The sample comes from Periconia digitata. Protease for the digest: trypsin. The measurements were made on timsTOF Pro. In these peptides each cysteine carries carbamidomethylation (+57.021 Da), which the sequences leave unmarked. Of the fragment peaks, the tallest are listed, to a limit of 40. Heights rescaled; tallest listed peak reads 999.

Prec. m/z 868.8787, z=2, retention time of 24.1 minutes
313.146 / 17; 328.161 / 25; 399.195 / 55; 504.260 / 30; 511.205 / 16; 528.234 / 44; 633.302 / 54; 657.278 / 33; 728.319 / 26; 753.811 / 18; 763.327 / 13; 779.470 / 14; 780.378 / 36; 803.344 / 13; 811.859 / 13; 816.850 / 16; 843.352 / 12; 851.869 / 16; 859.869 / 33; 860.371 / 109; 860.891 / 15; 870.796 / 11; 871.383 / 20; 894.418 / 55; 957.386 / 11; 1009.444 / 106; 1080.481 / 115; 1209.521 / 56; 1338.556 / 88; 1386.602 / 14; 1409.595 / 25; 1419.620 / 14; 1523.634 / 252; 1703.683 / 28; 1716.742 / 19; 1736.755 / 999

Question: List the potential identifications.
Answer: NVNAEEADNFEDIEK
Certainty: 0.99

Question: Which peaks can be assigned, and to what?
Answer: 328.161 (b3) | 399.195 (b4) | 504.260 (y4) | 511.205 (b5-NH3) | 528.234 (b5) | 633.302 (y5) | 657.278 (b6) | 728.319 (b7) | 753.811 (y13-NH3++) | 780.378 (y6) | 803.344 (y14-NH3++) | 811.859 (y14++) | 843.352 (b8) | 859.869 (parent-H2O++) | 860.371 (parent-NH3++) | 894.418 (y7) | 957.386 (b9) | 1009.444 (y8) | 1080.481 (y9) | 1209.521 (y10) | 1338.556 (y11) | 1409.595 (y12) | 1523.634 (y13) | 1736.755 (parent)